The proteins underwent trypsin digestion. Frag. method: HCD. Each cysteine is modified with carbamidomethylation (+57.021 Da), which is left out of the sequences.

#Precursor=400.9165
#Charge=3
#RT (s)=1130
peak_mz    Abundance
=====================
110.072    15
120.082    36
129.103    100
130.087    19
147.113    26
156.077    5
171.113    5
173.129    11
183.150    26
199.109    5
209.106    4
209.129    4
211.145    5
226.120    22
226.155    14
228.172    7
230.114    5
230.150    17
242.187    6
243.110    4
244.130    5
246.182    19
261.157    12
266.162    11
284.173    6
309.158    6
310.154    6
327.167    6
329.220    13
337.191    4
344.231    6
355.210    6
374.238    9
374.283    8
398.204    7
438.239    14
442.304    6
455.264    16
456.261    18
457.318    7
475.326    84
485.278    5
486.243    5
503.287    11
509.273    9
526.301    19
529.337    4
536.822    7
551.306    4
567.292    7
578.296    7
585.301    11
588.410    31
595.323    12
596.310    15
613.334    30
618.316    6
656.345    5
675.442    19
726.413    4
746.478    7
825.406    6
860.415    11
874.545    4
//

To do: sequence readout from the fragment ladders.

For the precursor at m/z 400.9165 in charge state 3+, the neutral mass is 1199.728 Da.

y series | from C-terminus | start H2O + H+ (19.018):
y1 147.113: +128.095 = K
y2 246.182: +99.069 = V
y4 475.326: +229.144 = a gap consistent with K + T
y5 588.410: +113.084 = L/I
y6 675.442: +87.032 = S
y7 746.478: +71.036 = A
y8 874.545: +128.067 = Q
Last y -> MH+ (whole peptide): 326.19 = a gap (residues unknown)

From a start of one proton (1.007), the b ions read from the N-terminal end:
b2 226.155: +225.148 = a gap consistent with K + P
b4 455.264: +229.109 = a gap consistent with Q + T
b5 526.301: +71.037 = A
b6 613.334: +87.033 = S
b7 726.413: +113.079 = L/I

b 226.155 plus y 874.545 differs from the neutral mass plus two protons by 101.04 = T

Reading, N- to C-terminus: <225.148>TQASL<229.144>VK (unresolved stretches are given as masses). Each L may be isoleucine.

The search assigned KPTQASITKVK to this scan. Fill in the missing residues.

KP accounts for the 225.148 gap (calc. 225.148).
TK accounts for the 229.144 gap (calc. 229.143).
Peptide mass: 1199.724 Da (calculated).

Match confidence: near certain
Ions assigned: 129.103 [y1-H2O] | 130.087 [y1-NH3] | 147.113 [y1] | 171.113 [internal PT-CO] | 199.109 [internal PT] | 209.129 [b2-NH3] | 226.155 [b2] | 228.172 [y2-H2O] | 230.114 [internal TQ] | 230.150 [internal TK] | 246.182 [y2] | 309.158 [internal PTQ-H2O] | 327.167 [internal PTQ] | 329.220 [y6-H2O^2] | 398.204 [internal PTQA] | 438.239 [b4-NH3] | 442.304 [internal ITKV] | 455.264 [b4] | 457.318 [y4-H2O] | 475.326 [y4] | 509.273 [b5-NH3] | 526.301 [b5] | 536.822 [y10^2] | 588.410 [y5] | 595.323 [b6-H2O] | 596.310 [b6-NH3] | 613.334 [b6] | 675.442 [y6] | 726.413 [b7] | 746.478 [y7] | 874.545 [y8]